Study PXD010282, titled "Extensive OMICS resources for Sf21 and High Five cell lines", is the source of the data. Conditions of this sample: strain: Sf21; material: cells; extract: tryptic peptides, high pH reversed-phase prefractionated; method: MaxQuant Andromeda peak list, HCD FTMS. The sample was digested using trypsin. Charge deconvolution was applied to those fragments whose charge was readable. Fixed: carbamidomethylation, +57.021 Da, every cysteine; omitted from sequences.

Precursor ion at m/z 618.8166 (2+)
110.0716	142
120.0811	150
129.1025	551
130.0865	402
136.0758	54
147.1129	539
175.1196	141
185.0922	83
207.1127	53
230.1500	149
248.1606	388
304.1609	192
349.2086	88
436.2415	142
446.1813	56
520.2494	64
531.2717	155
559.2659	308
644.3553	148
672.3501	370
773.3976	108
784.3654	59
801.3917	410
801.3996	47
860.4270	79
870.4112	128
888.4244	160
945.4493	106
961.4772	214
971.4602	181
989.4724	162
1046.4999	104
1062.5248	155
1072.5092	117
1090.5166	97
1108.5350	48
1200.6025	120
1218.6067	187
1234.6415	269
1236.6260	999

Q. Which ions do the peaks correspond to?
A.
| m/z | ion |
|---|---|
| 129.1025 | y1-H2O |
| 130.0865 | y1-NH3 |
| 147.1129 | y1 |
| 230.1500 | y2-H2O |
| 248.1606 | y2 |
| 349.2086 | y3 |
| 436.2415 | y4 |
| 446.1813 | b3 |
| 531.2717 | a4 |
| 559.2659 | b4 |
| 644.3553 | a5 |
| 672.3501 | b5 |
| 773.3976 | a6 |
| 784.3654 | b6-NH3 |
| 801.3917 | b6 |
| 860.4270 | a7 |
| 870.4112 | b7-H2O |
| 888.4244 | b7 |
| 961.4772 | a8 |
| 971.4602 | b8-H2O |
| 989.4724 | b8 |
| 1062.5248 | a9 |
| 1072.5092 | b9-H2O |
| 1090.5166 | b9 |
| 1236.6260 | prec |

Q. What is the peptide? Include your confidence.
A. RECIIESTTK, 99%

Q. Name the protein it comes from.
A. Glutathione S-transferase C-terminal domain-containing protein homolog (LOC118271697, A0A9R0EVH2, Spodoptera frugiperda), residues 467 to 476; number of other genes with the same peptide: 1.

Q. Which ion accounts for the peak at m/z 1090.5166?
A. m/z 1090.5166: b9, the first 9 residues (RECIIESTT), charge 1+.

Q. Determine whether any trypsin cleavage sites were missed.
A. The missed-cleavage count is 1, with no cut after R1.

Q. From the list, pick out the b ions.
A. b3, b4, b5, b6, b7, b8 and b9.